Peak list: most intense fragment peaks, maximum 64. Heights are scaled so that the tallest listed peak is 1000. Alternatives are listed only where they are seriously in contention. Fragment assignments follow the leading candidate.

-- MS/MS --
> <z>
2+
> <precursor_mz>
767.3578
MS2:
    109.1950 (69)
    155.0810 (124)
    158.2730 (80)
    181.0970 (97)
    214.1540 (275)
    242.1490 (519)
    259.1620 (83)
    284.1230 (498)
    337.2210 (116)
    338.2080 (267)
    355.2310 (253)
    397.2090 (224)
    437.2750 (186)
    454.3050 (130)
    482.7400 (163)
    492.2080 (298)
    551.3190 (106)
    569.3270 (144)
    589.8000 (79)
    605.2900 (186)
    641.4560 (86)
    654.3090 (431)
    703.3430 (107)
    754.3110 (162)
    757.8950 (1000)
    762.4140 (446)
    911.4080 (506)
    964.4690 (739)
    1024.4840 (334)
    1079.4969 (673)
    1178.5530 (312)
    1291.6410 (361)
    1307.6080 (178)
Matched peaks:
y(6): 762.4140
y(7): 911.4080
y(8): 1024.4840
y(11): 1307.6080
y(11)++: 654.3090
b(5)-H2O: 492.2080
b(6)-H2O: 605.2900
int. PGE: 284.1230
int. PGEL: 397.2090
Putative IDs:
1. EPPGELC(mmts)PDVLYR (prob. 90%)
Mass error: +0.5 ppm
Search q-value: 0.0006
Organism: Homo sapiens
Measured neutral mass: 1532.701 Da
Stretches of unproven order: E1-P2, P3-E5, P8-R13

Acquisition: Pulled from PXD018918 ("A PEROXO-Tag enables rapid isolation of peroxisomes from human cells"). Biological source: Homo sapiens. Experimental condition: strain: HEK293T; material: whole-cell lysate; extract: none (whole-cell digest); pool: Control-PEROXO and HA-PEROXO cells combined, high pH fractionated. Proteolytic enzyme: trypsin. Mass spectrometer: Q Exactive HF-X.